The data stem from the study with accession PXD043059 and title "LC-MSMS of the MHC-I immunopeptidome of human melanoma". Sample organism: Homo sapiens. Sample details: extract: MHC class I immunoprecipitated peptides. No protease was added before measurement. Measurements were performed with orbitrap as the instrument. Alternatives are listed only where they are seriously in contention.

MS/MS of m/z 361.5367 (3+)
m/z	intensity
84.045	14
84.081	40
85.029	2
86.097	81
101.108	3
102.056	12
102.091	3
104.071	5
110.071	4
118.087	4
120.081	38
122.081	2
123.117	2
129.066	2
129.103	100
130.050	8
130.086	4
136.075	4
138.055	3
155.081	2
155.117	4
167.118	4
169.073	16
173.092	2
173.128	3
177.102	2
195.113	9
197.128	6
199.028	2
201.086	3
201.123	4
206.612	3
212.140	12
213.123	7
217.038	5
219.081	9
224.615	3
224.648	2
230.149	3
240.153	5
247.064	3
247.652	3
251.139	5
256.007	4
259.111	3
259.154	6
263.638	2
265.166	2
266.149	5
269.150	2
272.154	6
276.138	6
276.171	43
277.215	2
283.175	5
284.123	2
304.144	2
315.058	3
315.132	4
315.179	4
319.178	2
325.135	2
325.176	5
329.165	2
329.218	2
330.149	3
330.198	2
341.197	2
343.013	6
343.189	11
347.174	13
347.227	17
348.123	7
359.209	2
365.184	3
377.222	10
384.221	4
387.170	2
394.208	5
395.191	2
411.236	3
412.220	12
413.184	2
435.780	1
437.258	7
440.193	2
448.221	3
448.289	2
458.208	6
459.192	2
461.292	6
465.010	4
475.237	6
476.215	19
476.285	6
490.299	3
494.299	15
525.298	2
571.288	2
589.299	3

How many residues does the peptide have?
Residues: 9.

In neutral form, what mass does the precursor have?
It comes to 1081.588 Da, via (m/z − 1.00728) × 3.

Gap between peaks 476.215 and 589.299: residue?
For a gap of 113.084, the match is leucine or isoleucine (L/I), with residue mass 113.084.

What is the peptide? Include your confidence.
KM[+15.9949]AEIFKTV, probability 99%

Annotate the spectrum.
imm(L/I) 86.097 | imm(K-NH3) 84.081 | imm(F) 120.081 | b4 476.215 | y3 347.227 | y4 494.299 | imm(E-H2O) 84.045 | b3 347.174 | b4-CH4SO 412.220 | imm(E) 102.056 | b2-CH4SO 212.140 | int. M[+15.9949]AE 348.123 | b4-H2O 458.208 | b2 276.138 | y4-H2O 476.285 | b3-CH4SO 283.175 | y1 118.087 | y2-H2O 201.123 | b5 589.299 | b3-NH3 330.149 | int. IFKT 490.299 | b2-NH3 259.111 | a4 448.221 | y4²⁺ 247.652 | a1 101.108 | y3-H2O 329.218 | b3-H2O 329.165 | b5-CH4SO 525.298 | y3-NH3 330.198 | b5-H2O 571.288 | b4-NH3 459.192 | a3 319.178

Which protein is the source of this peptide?
1-phosphatidylinositol 4,5-bisphosphate phosphodiesterase epsilon-1 (PLCE1, Q9P212), residues 1496 to 1504.